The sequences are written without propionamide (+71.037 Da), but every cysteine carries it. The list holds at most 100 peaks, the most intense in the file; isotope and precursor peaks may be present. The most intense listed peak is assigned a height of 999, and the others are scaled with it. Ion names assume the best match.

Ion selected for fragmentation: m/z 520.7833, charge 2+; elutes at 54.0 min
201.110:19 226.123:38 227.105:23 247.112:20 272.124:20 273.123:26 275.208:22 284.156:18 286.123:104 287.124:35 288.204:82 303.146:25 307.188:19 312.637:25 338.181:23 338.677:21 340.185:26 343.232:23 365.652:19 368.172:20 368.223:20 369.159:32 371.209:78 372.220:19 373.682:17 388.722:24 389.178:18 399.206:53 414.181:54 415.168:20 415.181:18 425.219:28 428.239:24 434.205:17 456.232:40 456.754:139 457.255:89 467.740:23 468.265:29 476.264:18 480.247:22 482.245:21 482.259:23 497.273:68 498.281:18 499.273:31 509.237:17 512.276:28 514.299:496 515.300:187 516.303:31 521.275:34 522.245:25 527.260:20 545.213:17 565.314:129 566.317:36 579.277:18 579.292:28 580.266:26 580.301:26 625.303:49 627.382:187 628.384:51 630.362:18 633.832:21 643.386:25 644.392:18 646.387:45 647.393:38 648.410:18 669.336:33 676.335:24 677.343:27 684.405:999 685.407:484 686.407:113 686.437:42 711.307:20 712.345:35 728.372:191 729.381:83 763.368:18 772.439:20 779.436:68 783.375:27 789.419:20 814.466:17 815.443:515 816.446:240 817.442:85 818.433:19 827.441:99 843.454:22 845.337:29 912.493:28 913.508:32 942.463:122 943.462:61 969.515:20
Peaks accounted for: 288.204 y2, 514.299 y4, 627.382 y5, 684.405 y6, 815.443 y7, 912.493 y8, 456.754 y8++, 969.515 y9, 414.181 b5, 527.260 b6, 497.273 y4-NH3, 476.264 y9-H2O++, 499.273 a6, 286.123 internal GPM, 340.185 internal LPE, 399.206 internal PMGL, 625.303 internal PMGLPE, 287.124 internal GPM 13C, 415.181 b5 13C, 457.255 y8++ 13C, 498.281 y4-NH3 13C, 515.300 y4 13C, 516.303 y4 13C2, 628.384 y5 13C, 685.407 y6 13C, 686.407 y6 13C2, 816.446 y7 13C, 817.442 y7 13C2
Candidates, best first:
#1 AGPMGLPEIR: 99%
Modified residues: none; Molecular formula: C45H77N13O13S; Share of listed intensity explained: 64%; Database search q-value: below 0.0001; Protein: Phosphatase and actin regulator 1 (PHACTR1, Q9C0D0); Location: 354-363; Organism: Homo sapiens; Observed mass: 1039.552 Da; Order taken from the database: P7-E8, I9-R10
Probable second peptide in the scan: VDVYGFVSR (2+), giving 565.314 y5, 728.372 y6, 827.441 y7, 942.463 y8

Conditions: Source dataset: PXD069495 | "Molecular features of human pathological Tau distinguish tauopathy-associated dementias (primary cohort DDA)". Species of origin: Homo sapiens. Cleaved with trypsin. Spectrometer: timsTOF Pro.